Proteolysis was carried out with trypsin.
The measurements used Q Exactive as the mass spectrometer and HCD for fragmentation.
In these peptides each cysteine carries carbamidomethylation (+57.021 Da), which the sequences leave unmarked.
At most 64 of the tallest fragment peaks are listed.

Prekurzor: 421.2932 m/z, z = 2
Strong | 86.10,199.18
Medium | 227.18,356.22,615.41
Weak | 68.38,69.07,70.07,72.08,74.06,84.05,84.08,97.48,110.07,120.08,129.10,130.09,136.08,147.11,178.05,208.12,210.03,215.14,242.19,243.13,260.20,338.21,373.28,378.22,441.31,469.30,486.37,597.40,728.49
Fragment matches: y1 +K = 147.11 | y2 +L = 260.20 | y3 +L = 373.28 | y4 +I = 486.37 | y5 +E = 615.41 | y6 +I = 728.49 | b2 +II = 227.18 | b3 +E = 356.22 | b4 +I = 469.30 | y1-H2O = 129.10 | y1-NH3 = 130.09 | y2-H2O = 242.19 | y5-H2O = 597.40 | b3-H2O = 338.21 | a2 = 199.18 | a4 = 441.31 | internal IE-CO = 215.14 | internal IE = 243.13 | immonium E-H2O = 84.05 | immonium K-NH3 = 84.08 | immonium L/I = 86.10
Interpretation: IIEILLK
Confidence: 95%
Modifications: none | Chemical formula: C41H76N8O10 | Calculated mass: 840.5684 Da | Cleavages seen: 6 of 6 | Precursor neutral mass: 840.572 Da